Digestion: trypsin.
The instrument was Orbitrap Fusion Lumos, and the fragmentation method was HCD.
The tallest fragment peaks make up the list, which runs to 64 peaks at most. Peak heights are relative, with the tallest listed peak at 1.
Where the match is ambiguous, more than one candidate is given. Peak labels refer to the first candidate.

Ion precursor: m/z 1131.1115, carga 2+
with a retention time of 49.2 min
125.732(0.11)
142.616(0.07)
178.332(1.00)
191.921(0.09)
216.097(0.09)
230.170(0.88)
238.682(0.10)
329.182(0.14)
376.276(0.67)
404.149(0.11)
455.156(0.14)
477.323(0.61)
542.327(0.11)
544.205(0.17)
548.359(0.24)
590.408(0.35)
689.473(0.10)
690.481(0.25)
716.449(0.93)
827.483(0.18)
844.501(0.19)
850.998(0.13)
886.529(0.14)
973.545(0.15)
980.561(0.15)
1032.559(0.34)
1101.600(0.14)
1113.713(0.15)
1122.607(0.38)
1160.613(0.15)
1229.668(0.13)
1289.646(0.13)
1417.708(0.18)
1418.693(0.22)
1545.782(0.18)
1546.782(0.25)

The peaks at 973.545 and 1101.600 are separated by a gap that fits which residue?
The gap equals 128.055 and corresponds to glutamine (Q), which has a residue mass of 128.059.

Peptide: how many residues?
16 amino acid residues.

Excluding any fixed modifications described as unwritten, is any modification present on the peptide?
Yes. Mods: acetylation on the N-terminus, a TMT 6/10/11-plex tag on K7 and a TMT 6/10/11-plex tag on K16.

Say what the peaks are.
{"230.170": "whole tag", "376.276": "y1", "404.149": "b3", "477.323": "y2", "544.205": "b5-H2O", "548.359": "y3", "716.449": "y5", "827.483": "y6-NH3", "844.501": "y6", "973.545": "y7", "1032.559": "b7", "1101.600": "y8", "1122.607": "parent-NH3^2", "1160.613": "b8", "1229.668": "y9", "1417.708": "b10", "1545.782": "b11", "1546.782": "b11 M+1"}

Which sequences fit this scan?
(ac)-METSALK(tmt)QQEQPAATK(tmt)
Certainty: 99%

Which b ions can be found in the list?
b3, b7, b8, b10 and b11.

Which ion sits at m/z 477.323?
m/z: 477.323 | Ion: y2 | Description: the last 2 residues (TK), charge 1+

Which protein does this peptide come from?
Replication factor C subunit 5 (RFC5, P40937), residues 1 to 16.

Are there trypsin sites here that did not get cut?
The chain stayed uncut after K7, which makes 1.